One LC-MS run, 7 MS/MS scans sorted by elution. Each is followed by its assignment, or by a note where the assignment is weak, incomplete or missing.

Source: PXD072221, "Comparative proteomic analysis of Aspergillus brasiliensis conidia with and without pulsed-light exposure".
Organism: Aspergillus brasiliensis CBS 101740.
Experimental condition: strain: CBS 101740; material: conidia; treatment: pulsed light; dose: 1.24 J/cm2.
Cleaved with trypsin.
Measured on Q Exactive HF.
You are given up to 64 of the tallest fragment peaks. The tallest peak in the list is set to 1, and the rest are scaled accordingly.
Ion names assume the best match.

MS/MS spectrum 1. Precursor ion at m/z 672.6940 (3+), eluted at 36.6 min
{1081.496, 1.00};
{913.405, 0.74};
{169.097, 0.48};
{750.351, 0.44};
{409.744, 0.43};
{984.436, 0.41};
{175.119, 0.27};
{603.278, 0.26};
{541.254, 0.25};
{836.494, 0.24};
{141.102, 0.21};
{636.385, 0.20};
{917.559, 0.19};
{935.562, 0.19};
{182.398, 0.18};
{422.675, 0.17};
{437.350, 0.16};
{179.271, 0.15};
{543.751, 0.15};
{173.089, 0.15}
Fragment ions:
y1	175.119
y5	603.278
y6	750.351
y7	913.405
y8	984.436
y9	1081.496
y9++	541.254
b6	636.385
b8	836.494
b9	935.562
b8-H2O++	409.744
b9-H2O	917.559
int(PA-CO)	141.102
int(PA)	169.097
Top hit: KVTHAVVTVPAYFNDAQR - 90%
Mods: none
Theoretical neutral mass: 2015.0589 Da
Bonds covered: 8 of 17

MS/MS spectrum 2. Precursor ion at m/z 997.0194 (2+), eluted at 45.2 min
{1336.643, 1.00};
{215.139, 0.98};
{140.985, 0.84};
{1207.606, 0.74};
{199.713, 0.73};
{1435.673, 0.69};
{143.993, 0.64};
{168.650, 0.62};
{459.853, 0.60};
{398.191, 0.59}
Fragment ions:
y11	1207.606
y12	1336.643
b2	215.139
Top hit: TITLEVESSDTIDNVKTK - 60%

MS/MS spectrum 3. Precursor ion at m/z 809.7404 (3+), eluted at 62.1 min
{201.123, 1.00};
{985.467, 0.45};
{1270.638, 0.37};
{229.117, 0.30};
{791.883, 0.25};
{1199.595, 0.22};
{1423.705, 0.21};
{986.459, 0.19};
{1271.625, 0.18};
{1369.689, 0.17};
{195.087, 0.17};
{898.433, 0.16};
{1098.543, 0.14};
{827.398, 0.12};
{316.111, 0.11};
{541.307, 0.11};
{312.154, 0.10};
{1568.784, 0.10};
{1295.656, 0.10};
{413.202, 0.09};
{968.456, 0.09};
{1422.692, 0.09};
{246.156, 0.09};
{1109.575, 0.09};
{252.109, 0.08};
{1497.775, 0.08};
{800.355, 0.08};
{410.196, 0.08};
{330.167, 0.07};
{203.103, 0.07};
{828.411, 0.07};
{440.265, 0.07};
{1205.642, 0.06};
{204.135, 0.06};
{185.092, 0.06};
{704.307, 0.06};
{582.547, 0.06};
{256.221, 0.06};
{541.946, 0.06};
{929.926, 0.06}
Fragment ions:
y2	204.135
y4	440.265
y5	541.307
y8	827.398
y9	898.433
y10	985.467
y11	1098.543
y12	1199.595
y13	1270.638
y14	1369.689
y15	1497.775
y16	1568.784
b2	229.117
b3	330.167
y10-NH3	968.456
b3-H2O	312.154
b4-H2O	413.202
a2	201.123
int(TT-H2O)	185.092
int(TT)	203.103
int(GEE)	316.111
Top hit: DITTGEEIAQVATISANGDTHVGK - 99%
Mods: none
Theoretical neutral mass: 2426.1925 Da
Bonds covered: 14 of 23

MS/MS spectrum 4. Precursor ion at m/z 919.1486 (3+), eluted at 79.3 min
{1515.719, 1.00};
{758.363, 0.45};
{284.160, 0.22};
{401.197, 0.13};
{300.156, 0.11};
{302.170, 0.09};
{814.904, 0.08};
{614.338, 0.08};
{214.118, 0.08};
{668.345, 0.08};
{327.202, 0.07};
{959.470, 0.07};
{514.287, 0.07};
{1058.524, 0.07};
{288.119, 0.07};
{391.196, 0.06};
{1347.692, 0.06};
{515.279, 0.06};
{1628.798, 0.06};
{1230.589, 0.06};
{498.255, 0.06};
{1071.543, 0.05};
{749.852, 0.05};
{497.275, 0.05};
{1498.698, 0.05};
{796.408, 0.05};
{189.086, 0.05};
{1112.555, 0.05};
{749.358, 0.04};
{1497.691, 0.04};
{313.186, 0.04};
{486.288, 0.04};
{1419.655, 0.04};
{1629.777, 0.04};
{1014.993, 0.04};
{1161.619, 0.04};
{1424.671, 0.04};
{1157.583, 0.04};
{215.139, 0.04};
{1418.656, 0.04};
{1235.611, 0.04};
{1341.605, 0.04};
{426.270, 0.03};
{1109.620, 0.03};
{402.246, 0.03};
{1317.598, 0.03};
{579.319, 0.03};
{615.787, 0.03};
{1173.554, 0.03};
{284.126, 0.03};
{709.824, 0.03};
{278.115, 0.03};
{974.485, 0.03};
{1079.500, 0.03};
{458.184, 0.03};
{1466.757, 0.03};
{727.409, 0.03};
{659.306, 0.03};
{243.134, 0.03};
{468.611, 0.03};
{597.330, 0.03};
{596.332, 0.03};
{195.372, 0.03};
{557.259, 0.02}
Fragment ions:
y3	402.246
y5	668.345
y6	796.408
y7	959.470
y8	1058.524
y9	1173.554
y10	1230.589
y10++	615.787
y11	1317.598
y11++	659.306
y12	1418.656
y12++	709.824
y13	1515.719
y13++	758.363
y14	1628.798
y14++	814.904
y18++	1014.993
y19++	1071.543
b2	189.086
b3	302.170
b5	515.279
y13-H2O	1497.691
y13-NH3	1498.698
y13-H2O++	749.358
y13-NH3++	749.852
y20-NH3++	1112.555
b3-H2O	284.160
b5-H2O	497.275
b5-NH3	498.255
b6-H2O	596.332
b6-NH3	597.330
b11-H2O	1109.620
int(VN)	214.118
int(TL)	215.139
int(EL)	243.134
int(TGE)	288.119
int(GEL)	300.156
int(VNV)	313.186
int(LVN)	327.202
int(VYQ)	391.196
int(LVNV)	426.270
int(PTSGD)	458.184
y12 isotope	1419.655
Top hit: STLVNVLTGELIPTSGDVYQHENIR - 99%
Mods: none
Theoretical neutral mass: 2754.4188 Da
Bonds covered: 16 of 24

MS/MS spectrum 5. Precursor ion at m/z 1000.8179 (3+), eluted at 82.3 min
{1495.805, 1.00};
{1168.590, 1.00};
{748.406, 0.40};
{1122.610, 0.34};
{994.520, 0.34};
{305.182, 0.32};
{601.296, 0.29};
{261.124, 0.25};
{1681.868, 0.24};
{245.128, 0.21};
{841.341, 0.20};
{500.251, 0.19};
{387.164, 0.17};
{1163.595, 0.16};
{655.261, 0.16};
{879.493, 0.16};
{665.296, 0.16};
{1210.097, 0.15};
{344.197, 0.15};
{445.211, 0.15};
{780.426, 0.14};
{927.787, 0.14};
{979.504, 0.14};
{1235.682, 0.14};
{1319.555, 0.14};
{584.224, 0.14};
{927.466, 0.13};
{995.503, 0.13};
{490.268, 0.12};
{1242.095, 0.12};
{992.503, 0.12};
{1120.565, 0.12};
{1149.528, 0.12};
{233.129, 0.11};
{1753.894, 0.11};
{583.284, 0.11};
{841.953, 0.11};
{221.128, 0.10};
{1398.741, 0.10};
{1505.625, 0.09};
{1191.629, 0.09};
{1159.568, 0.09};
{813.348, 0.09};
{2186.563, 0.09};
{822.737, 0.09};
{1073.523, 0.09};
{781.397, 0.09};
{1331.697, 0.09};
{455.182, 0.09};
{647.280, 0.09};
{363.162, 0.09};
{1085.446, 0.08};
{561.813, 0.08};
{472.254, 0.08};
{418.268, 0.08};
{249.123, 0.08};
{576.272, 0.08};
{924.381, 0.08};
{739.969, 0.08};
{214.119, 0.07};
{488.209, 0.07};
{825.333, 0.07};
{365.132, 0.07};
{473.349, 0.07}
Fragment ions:
y3	305.182
y4	418.268
y7	780.426
y8	879.493
y9	994.520
y10	1122.610
y10++	561.813
y11	1235.682
y12	1398.741
y13	1495.805
y13++	748.406
y14	1681.868
y21++	1168.590
y22++	1242.095
b6	665.296
b13	1319.555
b14	1505.625
y21-H2O++	1159.568
y22-CH4SO++	1210.097
b4-H2O	387.164
b5-H2O	500.251
b6-CH4SO	601.296
b6-H2O	647.280
int(PY-CO)	233.129
int(PY)	261.124
int(PSLM(ox))	445.211
int(KDVF)	490.268
Top hit: YGPSLM(ox)PGGNEEAWPYIKDVFQSISAK - 90%
Mods: oxidation on M6
Theoretical neutral mass: 2999.4375 Da
Bonds covered: 12 of 26

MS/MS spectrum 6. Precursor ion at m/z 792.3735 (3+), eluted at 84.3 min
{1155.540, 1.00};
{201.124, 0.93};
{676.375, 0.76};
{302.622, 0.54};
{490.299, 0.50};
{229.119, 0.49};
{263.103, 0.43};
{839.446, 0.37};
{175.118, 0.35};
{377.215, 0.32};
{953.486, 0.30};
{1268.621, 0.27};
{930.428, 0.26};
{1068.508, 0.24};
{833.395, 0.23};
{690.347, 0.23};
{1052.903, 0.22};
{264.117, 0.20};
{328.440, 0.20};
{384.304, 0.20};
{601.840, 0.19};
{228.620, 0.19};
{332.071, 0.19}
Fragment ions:
y1	175.118
y3	377.215
y4	490.299
y5	676.375
y6	839.446
y7	953.486
y8	1068.508
y9	1155.540
y10	1268.621
b2	229.119
b6	690.347
b9-NH3	930.428
a2	201.124
Top hit: DIFTNVDAAC(cam)ISDNYWLTTR - 99%
Mods: carbamidomethylation on C10
Theoretical neutral mass: 2374.0900 Da
Bonds covered: 11 of 19

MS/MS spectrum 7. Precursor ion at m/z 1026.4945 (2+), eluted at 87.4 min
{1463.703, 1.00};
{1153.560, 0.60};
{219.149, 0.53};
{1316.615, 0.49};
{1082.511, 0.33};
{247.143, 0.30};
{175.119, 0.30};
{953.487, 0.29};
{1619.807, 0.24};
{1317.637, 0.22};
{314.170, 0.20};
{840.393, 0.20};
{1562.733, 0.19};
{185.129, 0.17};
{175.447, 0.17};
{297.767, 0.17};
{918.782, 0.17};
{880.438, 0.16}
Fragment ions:
y1	175.119
y6	840.393
y7	953.487
y8	1082.511
y9	1153.560
y10	1316.615
y11	1463.703
y12	1562.733
y13	1619.807
b2	247.143
a2	219.149
int(AEL)	314.170
Top hit: FVADGVFYAELNEFFQR - 99%
Mods: none
Theoretical neutral mass: 2050.9789 Da
Bonds covered: 10 of 16